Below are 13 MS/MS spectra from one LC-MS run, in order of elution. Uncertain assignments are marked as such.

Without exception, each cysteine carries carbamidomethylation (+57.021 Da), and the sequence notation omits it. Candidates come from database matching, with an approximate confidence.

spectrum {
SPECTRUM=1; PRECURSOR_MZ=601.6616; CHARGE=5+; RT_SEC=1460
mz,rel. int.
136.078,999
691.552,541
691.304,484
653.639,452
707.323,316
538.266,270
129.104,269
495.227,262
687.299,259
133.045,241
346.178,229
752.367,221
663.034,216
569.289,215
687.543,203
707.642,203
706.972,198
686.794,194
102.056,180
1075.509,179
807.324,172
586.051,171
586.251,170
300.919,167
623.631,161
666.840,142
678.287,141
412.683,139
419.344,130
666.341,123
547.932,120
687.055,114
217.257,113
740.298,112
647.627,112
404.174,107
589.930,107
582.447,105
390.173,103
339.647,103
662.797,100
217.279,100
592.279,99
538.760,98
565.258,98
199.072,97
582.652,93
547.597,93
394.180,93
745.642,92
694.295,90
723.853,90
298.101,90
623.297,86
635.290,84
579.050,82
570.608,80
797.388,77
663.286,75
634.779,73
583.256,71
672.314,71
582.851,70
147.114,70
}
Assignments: no ion series assigned
Suggested sequence: none found

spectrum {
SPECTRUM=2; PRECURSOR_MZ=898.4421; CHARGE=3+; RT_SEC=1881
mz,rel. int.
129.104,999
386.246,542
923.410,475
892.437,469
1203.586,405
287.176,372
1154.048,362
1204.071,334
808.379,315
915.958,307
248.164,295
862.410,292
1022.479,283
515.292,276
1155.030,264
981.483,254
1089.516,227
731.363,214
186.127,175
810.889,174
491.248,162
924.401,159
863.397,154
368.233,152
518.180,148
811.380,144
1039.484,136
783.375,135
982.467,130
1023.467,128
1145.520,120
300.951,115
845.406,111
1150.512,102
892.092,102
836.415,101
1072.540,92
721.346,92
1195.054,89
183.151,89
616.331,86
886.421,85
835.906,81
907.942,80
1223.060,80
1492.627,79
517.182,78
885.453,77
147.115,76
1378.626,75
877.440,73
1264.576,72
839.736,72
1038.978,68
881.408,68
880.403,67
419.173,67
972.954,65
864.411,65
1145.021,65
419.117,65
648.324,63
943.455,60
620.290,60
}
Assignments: no ion series assigned
Suggested sequence: unidentified

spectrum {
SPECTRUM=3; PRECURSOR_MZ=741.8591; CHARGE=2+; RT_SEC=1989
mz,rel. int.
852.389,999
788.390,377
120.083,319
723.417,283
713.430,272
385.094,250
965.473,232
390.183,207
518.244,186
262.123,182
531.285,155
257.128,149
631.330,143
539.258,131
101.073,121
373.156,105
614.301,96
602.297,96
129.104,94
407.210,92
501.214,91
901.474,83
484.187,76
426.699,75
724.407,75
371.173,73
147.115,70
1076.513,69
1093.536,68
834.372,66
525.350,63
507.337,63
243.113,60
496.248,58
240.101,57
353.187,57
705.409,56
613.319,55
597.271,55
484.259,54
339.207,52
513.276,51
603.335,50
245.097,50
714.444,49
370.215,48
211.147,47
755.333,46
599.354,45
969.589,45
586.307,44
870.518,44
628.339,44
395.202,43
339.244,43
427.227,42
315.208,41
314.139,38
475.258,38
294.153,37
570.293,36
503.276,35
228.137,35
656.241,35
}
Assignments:
- 147.115: y1
- 294.153: y2
- 395.202: y3
- 539.258: y5
- 755.333: y7
- 852.389: y8
- 426.699: y8²⁺
- 965.473: y9
- 1093.536: y10
- 262.123: b2
- 390.183: b3
- 518.244: b4
- 631.330: b5
- 129.104: y1-H2O
- 475.258: y5-CH4SO
- 788.390: y8-CH4SO
- 834.372: y8-H2O
- 901.474: y9-CH4SO
- 1076.513: y10-NH3
- 602.297: y11-H2O²⁺
- 245.097: b2-NH3
- 373.156: b3-NH3
- 501.214: b4-NH3
- 613.319: b5-H2O
- 614.301: b5-NH3
- 603.335: a5
- 211.147: int LP
- 243.113: int NQ
- 257.128: int QQ
- 314.139: int PTD
- 339.207: int QLP
- 370.215: int QQL
- 371.173: int NQQ
- 427.227: int LPTD
- 484.259: int NQQL
- 101.073: Imm-Q
- 120.083: Imm-F
Suggested sequence: FNQQLPTDGSTM(+15.99)K (99%)
Chemical formula: C62H99N17O23S
Explained intensity: 68%
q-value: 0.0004

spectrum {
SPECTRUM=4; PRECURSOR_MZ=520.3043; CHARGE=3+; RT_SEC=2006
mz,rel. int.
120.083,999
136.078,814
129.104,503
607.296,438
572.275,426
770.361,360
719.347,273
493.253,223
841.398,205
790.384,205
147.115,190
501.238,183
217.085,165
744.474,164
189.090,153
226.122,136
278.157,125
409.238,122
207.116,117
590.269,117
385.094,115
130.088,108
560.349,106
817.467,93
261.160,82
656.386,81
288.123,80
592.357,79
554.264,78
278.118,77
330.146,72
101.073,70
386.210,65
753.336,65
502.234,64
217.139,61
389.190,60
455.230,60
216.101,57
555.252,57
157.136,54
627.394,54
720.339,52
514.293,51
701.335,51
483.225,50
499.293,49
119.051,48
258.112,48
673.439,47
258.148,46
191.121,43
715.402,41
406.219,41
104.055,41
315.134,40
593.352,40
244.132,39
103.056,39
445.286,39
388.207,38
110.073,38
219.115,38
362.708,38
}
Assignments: no ion series assigned
Suggested sequence: no peptide assigned

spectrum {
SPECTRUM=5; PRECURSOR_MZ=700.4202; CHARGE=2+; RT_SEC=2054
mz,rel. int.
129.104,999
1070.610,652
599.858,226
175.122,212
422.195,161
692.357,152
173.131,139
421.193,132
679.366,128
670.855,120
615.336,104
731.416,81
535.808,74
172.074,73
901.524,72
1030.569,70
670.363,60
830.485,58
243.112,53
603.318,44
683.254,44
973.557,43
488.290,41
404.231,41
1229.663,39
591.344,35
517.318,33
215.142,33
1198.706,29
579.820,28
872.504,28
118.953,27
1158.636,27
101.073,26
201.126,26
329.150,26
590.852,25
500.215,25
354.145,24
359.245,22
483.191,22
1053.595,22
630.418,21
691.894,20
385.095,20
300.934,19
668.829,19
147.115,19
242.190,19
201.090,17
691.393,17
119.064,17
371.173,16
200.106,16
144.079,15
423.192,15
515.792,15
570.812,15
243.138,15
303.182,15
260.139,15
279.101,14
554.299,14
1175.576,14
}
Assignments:
- 147.115: y1
- 731.416: y6
- 830.485: y7
- 901.524: y8
- 1030.569: y9
- 515.792: y9²⁺
- 1158.636: y10
- 579.820: y10²⁺
- 242.190: b2
- 570.812: y10-H2O²⁺
- 691.393: precursor-H2O²⁺
- 691.894: precursor-NH3²⁺
Suggested sequence: KIQEAVDLLKDK (65%)

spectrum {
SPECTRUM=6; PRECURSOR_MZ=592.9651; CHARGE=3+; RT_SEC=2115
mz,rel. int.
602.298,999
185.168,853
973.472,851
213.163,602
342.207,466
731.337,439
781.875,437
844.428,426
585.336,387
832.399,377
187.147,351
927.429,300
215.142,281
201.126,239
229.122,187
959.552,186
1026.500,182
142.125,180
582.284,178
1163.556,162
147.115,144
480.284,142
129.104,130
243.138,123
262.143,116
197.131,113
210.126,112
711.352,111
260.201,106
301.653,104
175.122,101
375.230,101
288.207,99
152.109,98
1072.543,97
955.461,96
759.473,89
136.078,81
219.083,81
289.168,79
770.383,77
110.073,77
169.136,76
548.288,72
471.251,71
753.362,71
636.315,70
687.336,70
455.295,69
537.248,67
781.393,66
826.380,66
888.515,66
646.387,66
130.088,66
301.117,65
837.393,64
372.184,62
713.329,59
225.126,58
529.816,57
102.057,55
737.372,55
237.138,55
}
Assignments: no ion series assigned
Suggested sequence: unassigned

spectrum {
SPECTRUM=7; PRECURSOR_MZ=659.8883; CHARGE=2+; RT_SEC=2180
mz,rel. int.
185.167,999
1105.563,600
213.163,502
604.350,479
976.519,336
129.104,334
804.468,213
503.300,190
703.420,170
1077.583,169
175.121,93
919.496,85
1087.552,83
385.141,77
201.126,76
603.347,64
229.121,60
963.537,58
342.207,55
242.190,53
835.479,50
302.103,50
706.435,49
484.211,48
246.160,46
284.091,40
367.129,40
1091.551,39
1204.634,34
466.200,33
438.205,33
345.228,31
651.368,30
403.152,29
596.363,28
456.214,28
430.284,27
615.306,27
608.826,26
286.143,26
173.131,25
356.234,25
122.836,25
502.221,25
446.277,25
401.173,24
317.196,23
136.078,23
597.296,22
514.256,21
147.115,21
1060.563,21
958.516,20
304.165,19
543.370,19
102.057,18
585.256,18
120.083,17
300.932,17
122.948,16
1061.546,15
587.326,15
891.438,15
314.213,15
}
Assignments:
- 175.121: y1
- 246.160: y2
- 317.196: y3
- 430.284: y4
- 543.370: y5
- 706.435: y6
- 835.479: y7
- 963.537: y8
- 1077.583: y9
- 603.347: y10²⁺
- 242.190: b2
- 356.234: b3
- 1060.563: y9-NH3
- 651.368: precursor-NH3²⁺
- 102.057: Imm-E
- 136.078: Imm-Y
Suggested sequence: LKNQEYILAAR (90%)
Chemical formula: C59H99N17O17
Explained intensity: 13%
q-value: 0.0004
Probably co-isolated: LVEGDTVTGTVAR (2+), giving b2 213.163, b3 342.207, y3 345.228, y4 446.277, y5 503.300, b5 514.256, y6 604.350, b6 615.306, y7 703.420, y8 804.468, y9 919.496, y10 976.519, y11 1105.563, y12 1204.634

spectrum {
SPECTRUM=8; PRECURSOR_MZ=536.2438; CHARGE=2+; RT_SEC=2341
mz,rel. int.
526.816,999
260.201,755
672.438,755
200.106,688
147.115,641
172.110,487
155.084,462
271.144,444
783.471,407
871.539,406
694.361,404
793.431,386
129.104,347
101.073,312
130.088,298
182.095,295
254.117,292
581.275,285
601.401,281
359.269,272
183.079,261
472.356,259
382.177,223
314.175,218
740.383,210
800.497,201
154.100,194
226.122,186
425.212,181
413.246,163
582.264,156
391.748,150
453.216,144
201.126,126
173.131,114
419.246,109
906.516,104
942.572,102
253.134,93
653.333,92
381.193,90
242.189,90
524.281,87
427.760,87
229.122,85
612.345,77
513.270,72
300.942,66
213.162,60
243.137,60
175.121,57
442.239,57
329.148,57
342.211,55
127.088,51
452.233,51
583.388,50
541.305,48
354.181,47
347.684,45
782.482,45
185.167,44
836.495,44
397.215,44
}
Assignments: no ion series assigned
Suggested sequence: no confident match

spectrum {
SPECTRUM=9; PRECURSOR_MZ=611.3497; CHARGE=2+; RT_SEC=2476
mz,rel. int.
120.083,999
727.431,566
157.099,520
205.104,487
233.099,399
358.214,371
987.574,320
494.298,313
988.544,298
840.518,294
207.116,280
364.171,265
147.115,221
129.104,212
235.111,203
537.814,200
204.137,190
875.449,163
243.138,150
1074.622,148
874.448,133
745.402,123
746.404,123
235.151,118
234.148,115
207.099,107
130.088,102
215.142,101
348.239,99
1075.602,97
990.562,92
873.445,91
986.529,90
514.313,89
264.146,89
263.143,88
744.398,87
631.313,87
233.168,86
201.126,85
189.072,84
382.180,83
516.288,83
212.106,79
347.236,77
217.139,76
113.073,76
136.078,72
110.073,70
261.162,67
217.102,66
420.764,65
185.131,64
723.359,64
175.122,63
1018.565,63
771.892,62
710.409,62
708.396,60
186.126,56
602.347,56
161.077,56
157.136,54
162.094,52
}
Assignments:
- 147.115: y1
- 204.137: y2
- 727.431: y7
- 840.518: y8
- 420.764: y8²⁺
- 494.298: y9²⁺
- 1074.622: y10
- 537.814: y10²⁺
- 235.111: b2
- 382.180: b3
- 708.396: b6
- 1018.565: b9
- 129.104: y1-H2O
- 130.088: y1-NH3
- 186.126: y2-H2O
- 710.409: y7-NH3
- 217.102: b2-H2O
- 364.171: b3-H2O
- 207.116: a2
- 990.562: a9
- 602.347: precursor-H2O²⁺
- 157.099: int VG
- 212.106: int PN
- 120.083: Imm-F
Suggested sequence: FSFIGRPNVGK (99%)
Chemical formula: C57H88N16O14
Explained intensity: 51%
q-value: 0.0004
Organism: Carnobacterium divergens
Probably co-isolated: TMIELDGTPNK (2+), giving b2 233.099, y2 261.162, y3 358.214, y5 516.288, y6 631.313, y7 744.398, y8 873.445, y9 986.529

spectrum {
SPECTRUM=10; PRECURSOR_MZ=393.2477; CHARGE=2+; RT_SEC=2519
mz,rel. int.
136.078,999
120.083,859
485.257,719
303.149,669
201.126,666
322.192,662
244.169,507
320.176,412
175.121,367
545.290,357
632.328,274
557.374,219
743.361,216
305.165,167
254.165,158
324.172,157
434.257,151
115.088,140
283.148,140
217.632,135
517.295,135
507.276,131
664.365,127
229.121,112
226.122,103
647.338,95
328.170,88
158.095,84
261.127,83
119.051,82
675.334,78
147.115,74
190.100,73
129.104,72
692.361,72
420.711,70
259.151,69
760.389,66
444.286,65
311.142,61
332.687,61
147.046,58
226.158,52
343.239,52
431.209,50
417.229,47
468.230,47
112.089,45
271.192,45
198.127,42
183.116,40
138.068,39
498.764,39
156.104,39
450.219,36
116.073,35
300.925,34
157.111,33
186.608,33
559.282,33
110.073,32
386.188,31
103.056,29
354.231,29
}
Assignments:
- 147.115: y1
- 244.169: y2
- 343.239: y3
- 444.286: y4
- 557.374: y5
- 229.121: b2
- 129.104: y1-H2O
- 226.158: y2-H2O
- 201.126: a2
Suggested sequence: DIITVPK (75%)

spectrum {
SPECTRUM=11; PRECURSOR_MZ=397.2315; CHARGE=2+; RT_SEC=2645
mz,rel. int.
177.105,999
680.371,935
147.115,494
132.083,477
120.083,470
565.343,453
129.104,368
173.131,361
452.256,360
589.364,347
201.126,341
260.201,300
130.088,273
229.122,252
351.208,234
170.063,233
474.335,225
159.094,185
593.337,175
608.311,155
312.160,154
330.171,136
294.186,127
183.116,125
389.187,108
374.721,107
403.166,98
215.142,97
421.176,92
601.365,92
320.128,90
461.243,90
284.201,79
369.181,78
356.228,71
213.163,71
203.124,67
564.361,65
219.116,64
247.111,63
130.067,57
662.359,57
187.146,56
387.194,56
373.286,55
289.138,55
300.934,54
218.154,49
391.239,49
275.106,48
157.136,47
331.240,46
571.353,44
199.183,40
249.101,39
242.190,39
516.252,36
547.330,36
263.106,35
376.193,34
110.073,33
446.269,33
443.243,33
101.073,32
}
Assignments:
- 147.115: y1
- 294.186: y2
- 351.208: y3
- 452.256: y4
- 565.343: y5
- 680.371: y6
- 229.122: b2
- 129.104: y1-H2O
- 130.088: y1-NH3
- 547.330: y5-H2O
- 662.359: y6-H2O
- 201.126: a2
- 312.160: int DIT-H2O
- 330.171: int DIT
- 387.194: int DITG
- 120.083: Imm-F
Suggested sequence: IDITGFK (98%)
Chemical formula: C37H60N8O11
Explained intensity: 45%
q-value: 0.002
Organism: Carnobacterium divergens

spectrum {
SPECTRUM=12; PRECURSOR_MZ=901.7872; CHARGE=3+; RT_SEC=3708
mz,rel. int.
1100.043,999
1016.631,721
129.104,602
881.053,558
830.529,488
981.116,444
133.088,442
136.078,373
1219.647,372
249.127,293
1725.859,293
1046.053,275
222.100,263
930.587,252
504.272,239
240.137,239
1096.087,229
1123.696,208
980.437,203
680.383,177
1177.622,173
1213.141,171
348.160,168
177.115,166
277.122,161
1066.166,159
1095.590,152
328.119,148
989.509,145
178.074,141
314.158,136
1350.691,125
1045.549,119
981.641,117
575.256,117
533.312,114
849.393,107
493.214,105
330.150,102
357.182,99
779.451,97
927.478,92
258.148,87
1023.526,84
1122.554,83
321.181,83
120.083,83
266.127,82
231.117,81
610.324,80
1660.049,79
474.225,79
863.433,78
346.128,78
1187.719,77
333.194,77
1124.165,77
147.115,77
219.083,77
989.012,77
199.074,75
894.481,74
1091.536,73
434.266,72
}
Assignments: no ion series assigned
Suggested sequence: no peptide assigned

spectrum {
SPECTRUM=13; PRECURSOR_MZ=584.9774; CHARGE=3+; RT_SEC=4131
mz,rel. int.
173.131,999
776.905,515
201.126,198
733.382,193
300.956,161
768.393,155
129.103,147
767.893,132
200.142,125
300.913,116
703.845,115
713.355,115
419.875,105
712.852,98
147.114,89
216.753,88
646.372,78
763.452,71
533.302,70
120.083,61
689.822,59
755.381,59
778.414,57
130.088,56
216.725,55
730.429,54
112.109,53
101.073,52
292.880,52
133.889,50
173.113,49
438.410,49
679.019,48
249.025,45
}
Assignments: no ion series assigned
Suggested sequence: no reliable match

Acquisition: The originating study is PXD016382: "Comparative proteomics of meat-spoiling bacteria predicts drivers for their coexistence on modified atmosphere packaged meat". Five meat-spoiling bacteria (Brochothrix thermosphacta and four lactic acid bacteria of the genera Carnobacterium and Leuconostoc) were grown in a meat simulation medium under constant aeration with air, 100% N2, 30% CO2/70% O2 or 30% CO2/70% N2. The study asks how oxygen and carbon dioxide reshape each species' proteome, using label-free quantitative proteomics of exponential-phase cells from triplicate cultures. Experimental condition: material: bacterial cells; medium: meat simulation medium; time: exponential growth phase. Digestion: trypsin. Instrument: Q Exactive HF-X (fragmentation by HCD).